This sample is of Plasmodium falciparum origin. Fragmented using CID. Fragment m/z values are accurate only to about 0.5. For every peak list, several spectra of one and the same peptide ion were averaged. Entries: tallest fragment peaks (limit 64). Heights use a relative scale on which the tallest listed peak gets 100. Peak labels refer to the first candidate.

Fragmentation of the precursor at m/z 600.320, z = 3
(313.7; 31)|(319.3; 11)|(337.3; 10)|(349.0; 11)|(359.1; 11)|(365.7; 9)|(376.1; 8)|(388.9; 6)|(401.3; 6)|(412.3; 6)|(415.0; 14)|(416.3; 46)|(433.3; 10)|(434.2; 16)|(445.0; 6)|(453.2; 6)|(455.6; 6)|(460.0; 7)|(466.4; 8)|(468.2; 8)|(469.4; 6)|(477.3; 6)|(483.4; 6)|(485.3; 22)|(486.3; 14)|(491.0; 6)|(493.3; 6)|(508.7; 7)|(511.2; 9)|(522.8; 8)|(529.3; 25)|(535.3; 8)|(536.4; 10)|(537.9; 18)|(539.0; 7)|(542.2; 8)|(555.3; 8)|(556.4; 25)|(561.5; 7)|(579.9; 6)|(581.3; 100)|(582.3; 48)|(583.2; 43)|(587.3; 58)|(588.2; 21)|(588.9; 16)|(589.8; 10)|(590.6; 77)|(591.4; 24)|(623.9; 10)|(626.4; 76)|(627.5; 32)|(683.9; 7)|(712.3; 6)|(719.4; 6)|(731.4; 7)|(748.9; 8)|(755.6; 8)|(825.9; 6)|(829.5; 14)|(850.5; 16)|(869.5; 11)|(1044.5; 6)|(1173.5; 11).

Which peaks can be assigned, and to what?
- 313.7: y5^2+
- 365.7: b6^2+
- 415.0: b7^2+
- 416.3: y3
- 522.8: b9^2+
- 529.3: y4
- 587.3: b10^2+
- 626.4: y5
- 627.5: y5 M+1
- 719.4: y12-H2O^2+
- 748.9: b13^2+
- 755.6: y6
- 829.5: b7
- 850.5: y14^2+
- 869.5: y7
- 1044.5: b9
- 1173.5: b10

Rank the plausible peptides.
VPFRDDVTNEPLIQR - very high

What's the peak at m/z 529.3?
That's y4 at m/z 529.3, in other words the last 4 residues (LIQR), charge 1+.